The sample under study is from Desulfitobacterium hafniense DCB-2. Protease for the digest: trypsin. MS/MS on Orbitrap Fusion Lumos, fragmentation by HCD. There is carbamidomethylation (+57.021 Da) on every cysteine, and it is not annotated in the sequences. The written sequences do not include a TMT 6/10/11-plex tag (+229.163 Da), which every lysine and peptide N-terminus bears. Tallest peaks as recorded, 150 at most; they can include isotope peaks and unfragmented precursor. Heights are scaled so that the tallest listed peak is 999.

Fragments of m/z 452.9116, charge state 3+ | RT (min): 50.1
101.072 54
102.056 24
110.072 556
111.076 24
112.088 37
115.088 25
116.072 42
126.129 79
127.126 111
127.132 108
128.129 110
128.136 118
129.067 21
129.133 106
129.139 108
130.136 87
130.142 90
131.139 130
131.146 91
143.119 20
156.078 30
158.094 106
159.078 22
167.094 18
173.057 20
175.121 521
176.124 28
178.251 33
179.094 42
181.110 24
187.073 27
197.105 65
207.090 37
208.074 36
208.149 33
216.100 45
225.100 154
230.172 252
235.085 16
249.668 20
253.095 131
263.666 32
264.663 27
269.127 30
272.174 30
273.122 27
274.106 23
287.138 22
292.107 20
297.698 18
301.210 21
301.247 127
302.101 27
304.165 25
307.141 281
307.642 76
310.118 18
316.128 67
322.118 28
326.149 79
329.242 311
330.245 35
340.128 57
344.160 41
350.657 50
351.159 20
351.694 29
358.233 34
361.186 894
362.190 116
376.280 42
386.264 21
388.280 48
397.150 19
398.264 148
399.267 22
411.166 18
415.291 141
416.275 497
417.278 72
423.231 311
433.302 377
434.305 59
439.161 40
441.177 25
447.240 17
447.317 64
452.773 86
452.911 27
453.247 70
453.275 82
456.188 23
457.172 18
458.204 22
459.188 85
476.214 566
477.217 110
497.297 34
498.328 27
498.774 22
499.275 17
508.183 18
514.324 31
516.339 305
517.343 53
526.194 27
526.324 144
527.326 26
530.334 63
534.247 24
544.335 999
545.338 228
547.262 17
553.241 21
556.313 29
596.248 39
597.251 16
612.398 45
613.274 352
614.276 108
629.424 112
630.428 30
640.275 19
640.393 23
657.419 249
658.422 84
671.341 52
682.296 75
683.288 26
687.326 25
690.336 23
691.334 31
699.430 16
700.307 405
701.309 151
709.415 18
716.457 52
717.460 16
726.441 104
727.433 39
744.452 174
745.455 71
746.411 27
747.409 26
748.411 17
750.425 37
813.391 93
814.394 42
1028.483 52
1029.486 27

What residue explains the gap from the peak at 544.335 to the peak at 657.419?
Difference 113.084, in line with leucine or isoleucine (L/I) (residue mass 113.084).

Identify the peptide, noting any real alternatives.
VSQLSHDGER (confidence 99%)

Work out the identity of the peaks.
immonium Q 101.072, immonium E 102.056, immonium H 110.072, immonium H iso1 111.076, immonium R-NH3 112.088, reporter ion 126.129, reporter ion 127.126, reporter ion 127.132, reporter ion 128.129, reporter ion 128.136, reporter ion 129.133, reporter ion 129.139, reporter ion 130.136, reporter ion 130.142, reporter ion 131.139, reporter ion 131.146, y1-NH3 158.094, GE-CO internal 159.078, DG internal 173.057, y1 175.121, y1 iso1 176.124, GE internal 187.073, SH-CO internal 197.105, SH-H2O internal 207.090, SQ internal 216.100, SH internal 225.100, whole tag 230.172, HD internal 253.095, y2-NH3 287.138, a1 301.247, DGE internal 302.101, y2 304.165, y5++ 307.141, y5++ iso1 307.642, HDG internal 310.118, SHD-H2O internal 322.118, b1 329.242, b1 iso1 330.245, SHD internal 340.128, y3-NH3 344.160, y6++ 350.657, y6++ iso1 351.159, y3 361.186, y3 iso1 362.190, a2 388.280, SHDG internal 397.150, b2-H2O 398.264, b2-H2O iso1 399.267, b2 416.275, b2 iso1 417.278, HDGE internal 439.161, precursor-NH3+++ 447.240, precursor+++ 452.911, y4-H2O 458.204, y4-NH3 459.188, y4 476.214, y4 iso1 477.217, b7++ 498.774, b7++ iso1 499.275, a3 516.339, a3 iso1 517.343, b3-H2O 526.324, b3-H2O iso1 527.326, b3 544.335, b3 iso1 545.338, y5-NH3 596.248, y5-NH3 iso1 597.251, y5 613.274, y5 iso1 614.276, a4 629.424, a4 iso1 630.428, b4-NH3 640.393, b4 657.419, b4 iso1 658.422, y6-H2O 682.296, y6 700.307, y6 iso1 701.309, a5 716.457, a5 iso1 717.460, b5-H2O 726.441, b5 744.452, b5 iso1 745.455, y7 813.391, y7 iso1 814.394, y9 1028.483, y9 iso1 1029.486

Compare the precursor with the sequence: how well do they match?
The expected m/z is 452.9072, making the error +9.8 ppm.

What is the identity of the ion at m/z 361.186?
Identity of m/z 361.186: y3 - the last 3 residues (GER), charge 1+.